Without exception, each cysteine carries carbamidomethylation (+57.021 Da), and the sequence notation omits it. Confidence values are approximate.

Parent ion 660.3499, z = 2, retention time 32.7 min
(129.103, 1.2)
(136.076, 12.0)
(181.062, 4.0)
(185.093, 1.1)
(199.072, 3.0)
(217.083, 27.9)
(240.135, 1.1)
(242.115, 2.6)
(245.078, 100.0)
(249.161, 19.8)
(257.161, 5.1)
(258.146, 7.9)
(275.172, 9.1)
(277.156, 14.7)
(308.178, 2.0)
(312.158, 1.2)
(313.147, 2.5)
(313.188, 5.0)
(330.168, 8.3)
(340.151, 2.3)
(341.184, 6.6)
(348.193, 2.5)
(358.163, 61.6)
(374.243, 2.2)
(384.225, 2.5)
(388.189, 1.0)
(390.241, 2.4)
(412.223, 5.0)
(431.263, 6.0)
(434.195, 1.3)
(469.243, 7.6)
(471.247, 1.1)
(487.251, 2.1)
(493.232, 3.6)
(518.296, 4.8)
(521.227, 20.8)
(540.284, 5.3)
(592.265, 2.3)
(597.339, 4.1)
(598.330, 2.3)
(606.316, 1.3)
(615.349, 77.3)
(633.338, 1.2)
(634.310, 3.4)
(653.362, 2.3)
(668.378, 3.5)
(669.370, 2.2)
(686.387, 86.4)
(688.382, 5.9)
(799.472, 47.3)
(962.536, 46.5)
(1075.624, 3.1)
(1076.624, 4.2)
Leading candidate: DEIYIAPSGVQK
P(correct): 99%
Mods: none | Calculated monoisotopic mass: 1318.6769 Da | Precursor error: +6.3 ppm | Source protein: Methylthioribulose-1-phosphate dehydratase (APIP, Q96GX9) | Residues: 54-65 | Measured neutral mass: 1318.685 Da
Fragment matches: 129.10 = y1-H2O; 136.08 = imm. Y; 185.09 = internal-PS; 217.08 = a2; 242.12 = internal-PSG; 245.08 = b2; 249.16 = internal-IY-CO; 257.16 = y2-H2O; 258.15 = y2-NH3; 275.17 = y2; 277.16 = internal-IY; 308.18 = y6 2+; 330.17 = a3; 340.15 = b3-H2O; 341.18 = internal-PSGV; 348.19 = internal-YIA; 358.16 = b3; 374.24 = y3; 390.24 = internal-IYI; 431.26 = y4; 469.24 = internal-PSGVQ; 493.23 = a4; 518.30 = y5; 521.23 = b4; 597.34 = y6-H2O; 606.32 = a5; 615.35 = y6; 634.31 = b5; 668.38 = y7-H2O; 686.39 = y7; 799.47 = y8; 962.54 = y9; 1075.62 = y10

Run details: The sample under study is from Homo sapiens. Precursor fragmentation: HCD.